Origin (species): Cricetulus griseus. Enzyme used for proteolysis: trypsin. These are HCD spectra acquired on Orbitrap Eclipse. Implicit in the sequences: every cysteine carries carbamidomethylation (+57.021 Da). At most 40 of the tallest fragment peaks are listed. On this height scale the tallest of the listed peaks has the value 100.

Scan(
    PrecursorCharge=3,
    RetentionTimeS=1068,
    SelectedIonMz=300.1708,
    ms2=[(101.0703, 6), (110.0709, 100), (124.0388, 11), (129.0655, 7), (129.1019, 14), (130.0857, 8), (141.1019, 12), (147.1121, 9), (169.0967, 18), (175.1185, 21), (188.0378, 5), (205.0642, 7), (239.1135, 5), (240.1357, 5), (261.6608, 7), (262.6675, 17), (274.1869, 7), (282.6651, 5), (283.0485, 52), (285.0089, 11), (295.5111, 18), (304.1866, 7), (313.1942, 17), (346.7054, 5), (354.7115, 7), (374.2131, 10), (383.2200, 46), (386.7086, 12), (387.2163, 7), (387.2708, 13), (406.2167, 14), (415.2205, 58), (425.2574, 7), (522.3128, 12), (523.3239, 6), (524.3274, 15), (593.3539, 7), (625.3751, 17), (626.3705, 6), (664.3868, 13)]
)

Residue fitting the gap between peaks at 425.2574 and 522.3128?
A difference of 97.0554 is observed; it matches proline (P), residue mass 97.0528.

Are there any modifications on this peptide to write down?
No modification to report.

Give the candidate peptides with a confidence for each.
1) HPAAPHLR | very strong

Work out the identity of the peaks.
ion	m/z
immonium H	110.0709
y(1)	175.1185
y(6)	664.3868
y(4)	522.3128
y(4)²⁺	261.6608
y(5)	593.3539
y(3)	425.2574
internal PAA	240.1357

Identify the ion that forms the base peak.
The peak at m/z 110.0709 belongs to immonium H, i.e. the immonium ion of histidine.